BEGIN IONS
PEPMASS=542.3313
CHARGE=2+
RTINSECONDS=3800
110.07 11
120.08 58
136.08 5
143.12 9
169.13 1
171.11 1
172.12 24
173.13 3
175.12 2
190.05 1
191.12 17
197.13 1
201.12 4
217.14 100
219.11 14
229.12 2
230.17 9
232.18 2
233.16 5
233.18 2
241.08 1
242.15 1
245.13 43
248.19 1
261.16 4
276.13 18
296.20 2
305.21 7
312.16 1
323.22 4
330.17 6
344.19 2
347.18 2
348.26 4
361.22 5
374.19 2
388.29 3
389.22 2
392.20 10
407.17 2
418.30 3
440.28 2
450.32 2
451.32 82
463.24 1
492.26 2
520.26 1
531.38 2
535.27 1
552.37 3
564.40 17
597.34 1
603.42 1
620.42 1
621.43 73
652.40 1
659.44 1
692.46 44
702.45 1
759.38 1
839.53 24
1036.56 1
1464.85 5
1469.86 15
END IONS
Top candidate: MIFAGIK[TMTpro] (probable)
PTMs: a TMTpro tag on K7
Calculated mass: 1082.6483 Da
Explained intensity: 79%
Cleavages seen: 5 of 6
Peak assignments:
120.08 imm(F)
143.12 int GI-CO
171.11 int GI
191.12 int FA-CO
217.14 a2
219.11 int FA
233.16 int IF-CO
242.15 int AGI
245.13 b2
261.16 int IF
276.13 int FAG
305.21 whole tag
374.19 b3-H2O
389.22 int IFAG
392.20 b3
451.32 y1
463.24 b4
492.26 a5
520.26 b5
564.40 y2
603.42 y3-H2O
621.43 y3
692.46 y4
839.53 y5

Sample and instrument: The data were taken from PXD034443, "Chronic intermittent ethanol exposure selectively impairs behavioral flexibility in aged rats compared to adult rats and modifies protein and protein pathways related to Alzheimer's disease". organism=Rattus norvegicus. Experimental condition: material: hippocampus; time: young adult (8 weeks old at start); tmt mix: ethanol gavage and water gavage rats; fraction: 18. Cleavage enzyme: trypsin. Source instrument: Q Exactive HF.